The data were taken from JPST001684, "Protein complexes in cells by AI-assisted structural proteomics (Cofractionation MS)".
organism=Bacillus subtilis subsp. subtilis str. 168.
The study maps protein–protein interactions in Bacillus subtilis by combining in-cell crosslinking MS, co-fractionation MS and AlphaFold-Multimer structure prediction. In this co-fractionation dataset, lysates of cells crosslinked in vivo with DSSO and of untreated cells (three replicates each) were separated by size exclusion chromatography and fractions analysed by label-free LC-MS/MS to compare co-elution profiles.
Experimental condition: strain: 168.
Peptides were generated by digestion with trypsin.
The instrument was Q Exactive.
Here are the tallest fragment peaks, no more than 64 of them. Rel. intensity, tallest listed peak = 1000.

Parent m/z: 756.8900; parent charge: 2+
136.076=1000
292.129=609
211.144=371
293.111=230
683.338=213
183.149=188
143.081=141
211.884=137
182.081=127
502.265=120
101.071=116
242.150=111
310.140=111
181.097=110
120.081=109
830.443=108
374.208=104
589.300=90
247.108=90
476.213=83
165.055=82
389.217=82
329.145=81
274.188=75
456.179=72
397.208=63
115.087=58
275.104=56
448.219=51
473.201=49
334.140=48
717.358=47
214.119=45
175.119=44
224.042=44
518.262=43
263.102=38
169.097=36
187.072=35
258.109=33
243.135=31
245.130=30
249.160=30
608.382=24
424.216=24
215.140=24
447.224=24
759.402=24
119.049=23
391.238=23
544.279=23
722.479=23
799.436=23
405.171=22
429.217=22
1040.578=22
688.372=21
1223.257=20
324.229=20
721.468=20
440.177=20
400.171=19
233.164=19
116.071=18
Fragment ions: y1 = 182.081, y2 = 310.140, y3 = 473.201, y5 = 683.338, b2 = 143.081, b3 = 214.119, b4 = 329.145, b5 = 476.213, b6 = 589.300, b7 = 717.358, b8 = 830.443, b10 = 1040.578, y2-H2O = 292.129, y2-NH3 = 293.111, y3-NH3 = 456.179, a2 = 115.087, a5 = 448.219, internal-IP-CO = 183.149, internal-AD = 187.072, internal-IP = 211.144, internal-LQ = 242.150, internal-AAD = 258.109, internal-DF = 263.102, internal-IPL = 324.229, internal-ADF = 334.140, internal-PLY = 374.208, internal-FLQ = 389.217, internal-ADFL = 447.224, internal-PLYQ = 502.265, Imm-Q = 101.071, Imm-F = 120.081, Imm-Y = 136.076
Top hit: AAADFLQIPLYQY, high
Molecular formula: C73H105N15O20
Share of listed intensity explained: 78%
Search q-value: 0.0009
Protein match: Enolase (eno, P37869)
Residues: 121-133
Protein's organism: Bacillus subtilis
Observed mass: 1511.765 Da
Cleavage: one end was not made by the enzyme
Residues the ladder does not order: P9-L10